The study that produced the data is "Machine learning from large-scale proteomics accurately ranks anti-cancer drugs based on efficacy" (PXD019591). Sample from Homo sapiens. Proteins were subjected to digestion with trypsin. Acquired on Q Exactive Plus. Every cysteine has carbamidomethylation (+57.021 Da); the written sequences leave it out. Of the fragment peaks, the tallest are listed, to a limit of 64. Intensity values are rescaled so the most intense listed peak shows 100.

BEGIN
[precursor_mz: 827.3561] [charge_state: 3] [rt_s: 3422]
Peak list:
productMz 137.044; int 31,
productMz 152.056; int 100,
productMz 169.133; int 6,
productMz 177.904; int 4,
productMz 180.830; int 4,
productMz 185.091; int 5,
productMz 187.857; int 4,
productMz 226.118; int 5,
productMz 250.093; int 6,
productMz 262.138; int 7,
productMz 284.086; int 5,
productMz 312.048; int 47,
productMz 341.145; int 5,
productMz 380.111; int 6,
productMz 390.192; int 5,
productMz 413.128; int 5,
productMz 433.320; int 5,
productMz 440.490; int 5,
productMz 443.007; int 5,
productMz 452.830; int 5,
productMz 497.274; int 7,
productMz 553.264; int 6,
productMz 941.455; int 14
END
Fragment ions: y(2) (262.138) | y(3) (390.192) | y(4) (553.264) | y(8) (941.455)
Proposed peptide: QGSPDQVS(ph)PVSEM(ox)TSTSLYQDK [0.35]; QGS(ph)PDQVSPVSEM(ox)TSTSLYQDK [0.15]; QGSPDQVSPVS(ph)EM(ox)TSTSLYQDK [0.05]; something else [0.45]